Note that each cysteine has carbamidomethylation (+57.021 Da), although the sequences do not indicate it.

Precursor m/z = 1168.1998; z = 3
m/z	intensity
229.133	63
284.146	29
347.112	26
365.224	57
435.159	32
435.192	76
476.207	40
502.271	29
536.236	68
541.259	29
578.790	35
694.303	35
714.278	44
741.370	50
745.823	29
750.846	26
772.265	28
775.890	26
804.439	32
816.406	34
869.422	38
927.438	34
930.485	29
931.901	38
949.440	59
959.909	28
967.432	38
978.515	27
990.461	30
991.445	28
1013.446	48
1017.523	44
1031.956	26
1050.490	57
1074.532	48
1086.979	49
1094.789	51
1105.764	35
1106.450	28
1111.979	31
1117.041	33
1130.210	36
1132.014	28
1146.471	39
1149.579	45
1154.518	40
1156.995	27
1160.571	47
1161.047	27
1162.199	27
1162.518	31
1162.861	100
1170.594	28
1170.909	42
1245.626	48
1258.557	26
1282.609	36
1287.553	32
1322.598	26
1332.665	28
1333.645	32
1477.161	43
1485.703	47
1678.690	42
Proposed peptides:
1) EGYVTPVKDQGQCGSCWAFSATGSLEGQHFAK (prob. 90%)
Modifications: only the fixed ones; Calculated monoisotopic mass: 3501.5718 Da; Mass error: +1.6 ppm; Bonds covered: 8 of 31; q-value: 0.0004
Interpreted peaks:
365.224  y_3
502.271  y_4
816.406  y_7
1245.626  y_12
1332.665  y_13
775.890  y_15(2+)
1477.161  y_27(2+)
1287.553  b_24(2+)
578.790  b_11-H2O(2+)
1162.199  precursor-H2O(3+)
1162.518  precursor-NH3(3+)
1162.861  precursor-NH3(3+) M+1

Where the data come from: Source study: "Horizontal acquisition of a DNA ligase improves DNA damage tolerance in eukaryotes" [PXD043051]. This one is from Adineta vaga. Sample details: material: whole animal soluble protein extract. Proteolytic enzyme: trypsin. MS used: timsTOF Pro.